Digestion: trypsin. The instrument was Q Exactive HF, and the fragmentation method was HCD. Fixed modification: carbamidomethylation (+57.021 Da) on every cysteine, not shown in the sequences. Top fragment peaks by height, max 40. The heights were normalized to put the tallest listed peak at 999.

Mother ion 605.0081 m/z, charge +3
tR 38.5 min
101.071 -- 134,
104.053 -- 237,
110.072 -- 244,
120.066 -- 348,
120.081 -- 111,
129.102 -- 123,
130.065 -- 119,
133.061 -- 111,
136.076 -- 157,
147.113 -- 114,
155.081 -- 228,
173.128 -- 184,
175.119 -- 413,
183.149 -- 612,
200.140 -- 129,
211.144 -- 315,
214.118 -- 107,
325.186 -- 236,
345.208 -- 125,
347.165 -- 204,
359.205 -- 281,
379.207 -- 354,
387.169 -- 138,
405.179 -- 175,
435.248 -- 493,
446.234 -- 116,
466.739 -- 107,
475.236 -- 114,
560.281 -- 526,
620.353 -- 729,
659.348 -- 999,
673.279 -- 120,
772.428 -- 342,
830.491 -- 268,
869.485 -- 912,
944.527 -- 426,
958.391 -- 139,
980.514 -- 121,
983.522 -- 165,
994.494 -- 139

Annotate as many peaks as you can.
175.119 is y1+ +R, 347.165 is y3+ +GD, 446.234 is y4+ +V, 560.281 is y5+ +N, 659.348 is y6+ +V, 772.428 is y7+ +I, 869.485 is y8+ +P, 435.248 is y8++, 983.522 is y9+ +N, 379.207 is b3+ +LQH, 620.353 is b6+ +IGA, 359.205 is b7++ +P, 830.491 is b8+ +L, 944.527 is b9+ +N, 183.149 is PL-CO internal, 211.144 is PL internal, 214.118 is VN internal, 325.186 is PLN internal, 101.071 is Imm-Q, 110.072 is Imm-H

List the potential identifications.
- LQHIGAPLNPIVNVGDR | 0.99

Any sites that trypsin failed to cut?
No missed cleavages.

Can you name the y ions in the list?
y1, y3, y4, y5, y6, y7, y8 and y9.